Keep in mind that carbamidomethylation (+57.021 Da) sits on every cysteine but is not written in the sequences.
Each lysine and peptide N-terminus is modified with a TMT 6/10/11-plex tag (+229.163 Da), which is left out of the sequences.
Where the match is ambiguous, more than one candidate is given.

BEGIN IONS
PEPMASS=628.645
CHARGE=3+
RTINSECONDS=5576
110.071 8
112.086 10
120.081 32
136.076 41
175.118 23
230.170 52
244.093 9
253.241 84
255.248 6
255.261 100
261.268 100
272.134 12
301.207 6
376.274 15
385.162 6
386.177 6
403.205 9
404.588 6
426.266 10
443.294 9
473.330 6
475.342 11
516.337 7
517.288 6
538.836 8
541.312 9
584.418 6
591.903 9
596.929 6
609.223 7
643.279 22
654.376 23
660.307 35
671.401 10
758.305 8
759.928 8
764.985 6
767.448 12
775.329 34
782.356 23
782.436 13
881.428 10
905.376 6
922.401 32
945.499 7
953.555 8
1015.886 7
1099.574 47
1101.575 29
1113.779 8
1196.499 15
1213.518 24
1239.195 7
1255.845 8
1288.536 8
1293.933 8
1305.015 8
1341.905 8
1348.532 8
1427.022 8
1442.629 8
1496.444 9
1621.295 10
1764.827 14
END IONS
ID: GRIDQYFDQENNR
Match confidence: high, 99%
Mods: only the fixed ones
Elemental formula: C77[13C]4H123N24[15N]O27
Residues the ladder does not order: G1-R2, I3-D4, Q5-Y6, Q9-E10
Ions assigned: 112.086 immonium R-NH3 | 120.081 immonium F | 136.076 immonium Y | 175.118 y1 | 230.170 tag ion | 272.134 y2-NH3 | 386.177 y3-NH3 | 403.205 y3 | 426.266 b2-NH3 | 443.294 b2 | 643.279 y5-NH3 | 654.376 b4-NH3 | 660.307 y5 | 671.401 b4 | 758.305 y6-NH3 | 775.329 y6 | 782.436 b5-NH3 | 905.376 y7-NH3 | 922.401 y7 | 945.499 b6-NH3 | 1196.499 y9-NH3 | 1213.518 y9

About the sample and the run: Derived from Mytilus galloprovincialis. Sample conditions: run type: fraction series; material: gills; mixed conditions: control, solvent control (acetone) and TDCPP 10 µg/L at 7 and 28 days; extract: high pH reversed-phase peptide fraction; fraction: fraction 3. Proteins were cut into peptides with trypsin. Run on LTQ Orbitrap Elite.